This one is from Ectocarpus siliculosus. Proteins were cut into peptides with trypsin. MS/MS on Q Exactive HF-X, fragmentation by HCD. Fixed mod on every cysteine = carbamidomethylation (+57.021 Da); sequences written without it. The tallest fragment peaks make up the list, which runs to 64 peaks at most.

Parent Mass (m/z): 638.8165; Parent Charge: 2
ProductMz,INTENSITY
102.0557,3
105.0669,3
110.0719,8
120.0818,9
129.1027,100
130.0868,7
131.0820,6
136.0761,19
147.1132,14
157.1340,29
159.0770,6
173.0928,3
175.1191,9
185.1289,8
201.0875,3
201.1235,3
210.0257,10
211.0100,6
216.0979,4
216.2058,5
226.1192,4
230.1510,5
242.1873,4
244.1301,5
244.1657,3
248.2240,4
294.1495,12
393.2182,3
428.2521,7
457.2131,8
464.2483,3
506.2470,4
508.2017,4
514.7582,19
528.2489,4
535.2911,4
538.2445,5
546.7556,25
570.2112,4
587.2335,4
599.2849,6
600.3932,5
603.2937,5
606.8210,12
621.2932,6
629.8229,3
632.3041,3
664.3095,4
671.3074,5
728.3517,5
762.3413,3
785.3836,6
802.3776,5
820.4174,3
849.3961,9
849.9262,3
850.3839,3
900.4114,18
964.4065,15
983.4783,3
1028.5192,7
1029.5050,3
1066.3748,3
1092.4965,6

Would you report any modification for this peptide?
Yes: oxidation on M10.

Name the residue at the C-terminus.
Lysine [K].

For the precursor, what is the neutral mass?
1275.618 Da, the result of (m/z minus 1.00728) times 2.

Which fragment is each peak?
147.11 y1 | 294.15 y2 | 457.21 y3 | 528.25 y4 | 599.28 y5 | 762.34 y6 | 849.40 y7 | 964.41 y8 | 1092.50 y9 | 546.76 y9++ | 603.29 y10++ | 185.13 b2 | 428.25 b4 | 820.42 b8 | 983.48 b9 | 129.10 y1-H2O | 130.09 y1-NH3 | 230.15 y2-CH4SO | 464.25 y4-CH4SO | 535.29 y5-CH4SO | 785.38 y7-CH4SO | 900.41 y8-CH4SO | 514.76 y9-CH4SO++ | 538.24 y9-NH3++ | 157.13 a2 | 606.82 precursor-CH4SO++ | 629.82 precursor-H2O++ | 136.08 imm. Y

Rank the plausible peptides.
1. ALKDSYAAYM(ox)K (0.99)

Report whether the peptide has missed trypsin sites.
Cleavage was missed after K3, for a total of 1.